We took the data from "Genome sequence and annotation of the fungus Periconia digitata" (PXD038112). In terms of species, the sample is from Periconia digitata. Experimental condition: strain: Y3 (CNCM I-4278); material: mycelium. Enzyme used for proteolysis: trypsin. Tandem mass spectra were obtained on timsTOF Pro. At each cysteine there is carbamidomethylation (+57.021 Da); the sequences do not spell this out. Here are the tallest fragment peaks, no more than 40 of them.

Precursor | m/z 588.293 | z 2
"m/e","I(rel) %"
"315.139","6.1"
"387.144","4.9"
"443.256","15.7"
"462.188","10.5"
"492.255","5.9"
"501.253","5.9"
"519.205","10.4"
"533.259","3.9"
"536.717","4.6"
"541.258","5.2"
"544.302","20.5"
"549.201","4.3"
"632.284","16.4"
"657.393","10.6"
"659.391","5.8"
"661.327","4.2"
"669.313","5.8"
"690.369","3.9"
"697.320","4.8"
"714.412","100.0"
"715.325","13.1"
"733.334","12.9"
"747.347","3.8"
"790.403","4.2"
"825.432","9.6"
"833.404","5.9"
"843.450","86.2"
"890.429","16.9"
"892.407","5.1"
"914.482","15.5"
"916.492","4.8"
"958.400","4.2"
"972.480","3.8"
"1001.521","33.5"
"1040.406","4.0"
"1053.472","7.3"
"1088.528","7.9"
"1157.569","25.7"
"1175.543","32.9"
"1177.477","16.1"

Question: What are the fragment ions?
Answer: 443.256 y4 | 544.302 y5 | 657.393 y6 | 714.412 y7 | 843.450 y8 | 914.482 y9 | 1001.521 y10 | 462.188 b5 | 519.205 b6 | 632.284 b7 | 733.334 b8 | 825.432 y8-H2O | 492.255 y10-H2O++ | 715.325 b8-H2O

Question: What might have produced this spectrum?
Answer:
1. SSSAEGLTPAQK 99%

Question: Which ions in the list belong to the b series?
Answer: b5, b6, b7 and b8.

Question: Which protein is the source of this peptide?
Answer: K Homology domain-containing protein (PDIGIT_LOCUS5230, A0A9W4XKT4), residues 10 to 21.

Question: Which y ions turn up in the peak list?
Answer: y4, y5, y6, y7, y8, y9 and y10.